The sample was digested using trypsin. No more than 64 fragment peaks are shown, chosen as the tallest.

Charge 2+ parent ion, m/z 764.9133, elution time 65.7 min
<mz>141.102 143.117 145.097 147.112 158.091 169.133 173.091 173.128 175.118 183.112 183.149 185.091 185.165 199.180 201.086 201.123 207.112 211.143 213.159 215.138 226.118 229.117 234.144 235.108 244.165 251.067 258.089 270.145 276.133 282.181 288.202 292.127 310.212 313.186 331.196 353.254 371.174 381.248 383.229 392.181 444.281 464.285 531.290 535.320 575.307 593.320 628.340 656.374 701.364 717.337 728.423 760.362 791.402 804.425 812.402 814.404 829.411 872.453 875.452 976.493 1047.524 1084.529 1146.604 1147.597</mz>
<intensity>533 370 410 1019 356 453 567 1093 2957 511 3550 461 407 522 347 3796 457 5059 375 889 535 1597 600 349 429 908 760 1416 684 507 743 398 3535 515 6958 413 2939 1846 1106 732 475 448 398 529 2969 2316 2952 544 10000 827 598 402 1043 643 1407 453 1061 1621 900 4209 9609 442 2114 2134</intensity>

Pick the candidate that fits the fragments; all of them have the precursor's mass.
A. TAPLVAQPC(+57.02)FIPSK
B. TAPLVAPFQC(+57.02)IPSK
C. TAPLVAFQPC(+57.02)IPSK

TAPLVAFQPC(+57.02)IPSK, labeled C.

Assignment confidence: 99%
Peak assignments: {"701.36": "y6", "1047.52": "y9", "331.20": "y3", "211.14": "int PL", "976.49": "y8", "183.15": "int PL-CO", "310.21": "int PLV", "371.17": "int PC(+57.02)I", "1146.60": "y10", "381.25": "int APLV", "270.15": "b3", "812.40": "y7-NH3", "383.23": "b4", "829.41": "y7", "147.11": "y1", "258.09": "int PC(+57.02)", "276.13": "int FQ", "234.14": "y2", "173.09": "b2", "656.37": "int PLVAFQ", "226.12": "int QP", "535.32": "b6-H2O", "313.19": "y3-H2O", "282.18": "int APL", "444.28": "y4", "185.09": "int PS", "464.29": "b5-H2O", "145.10": "a2", "185.17": "int LV-CO", "213.16": "int LV"}